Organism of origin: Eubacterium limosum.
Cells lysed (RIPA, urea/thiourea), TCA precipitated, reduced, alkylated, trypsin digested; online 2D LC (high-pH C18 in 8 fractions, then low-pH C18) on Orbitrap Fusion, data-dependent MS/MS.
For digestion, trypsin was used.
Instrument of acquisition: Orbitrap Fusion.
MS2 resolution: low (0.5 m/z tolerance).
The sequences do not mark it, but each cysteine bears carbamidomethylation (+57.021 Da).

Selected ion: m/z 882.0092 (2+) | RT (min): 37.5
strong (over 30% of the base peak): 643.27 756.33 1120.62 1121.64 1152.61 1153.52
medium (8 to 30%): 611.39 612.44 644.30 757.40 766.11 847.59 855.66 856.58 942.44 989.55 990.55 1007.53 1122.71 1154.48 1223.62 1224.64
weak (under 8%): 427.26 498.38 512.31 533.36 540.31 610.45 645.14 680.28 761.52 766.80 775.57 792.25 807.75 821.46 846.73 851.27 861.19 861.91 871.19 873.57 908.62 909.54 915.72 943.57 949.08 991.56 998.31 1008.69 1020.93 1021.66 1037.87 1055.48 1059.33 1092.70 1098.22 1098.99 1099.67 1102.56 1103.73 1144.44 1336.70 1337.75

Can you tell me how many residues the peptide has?
16 residues in total.

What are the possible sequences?
DVLVLAPLSVLPENQR (confidence 99%)

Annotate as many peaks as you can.
643.27 y5; 756.33 y6; 942.44 y8; 1055.48 y9; 1152.61 y10; 1223.62 y11; 1336.70 y12; 427.26 b4; 540.31 b5; 611.39 b6; 821.46 b8; 908.62 b9; 1007.53 b10; 1120.62 b11; 766.11 y14-H2O 2+; 989.55 b10-H2O; 1102.56 b11-H2O; 512.31 a5; 644.30 y5 iso1; 757.40 y6 iso1; 943.57 y8 iso1; 990.55 b10-H2O iso1; 1008.69 b10 iso1; 1103.73 b11-H2O iso1; 1121.64 b11 iso1; 1153.52 y10 iso1; 1224.64 y11 iso1; 1337.75 y12 iso1

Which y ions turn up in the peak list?
y5, y6, y8, y9, y10, y11 and y12.

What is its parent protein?
N-acetyltransferase (B2M23_11035, A0AAC9QUP2), residues 74 to 89 (other genes whose proteins hold it: 1).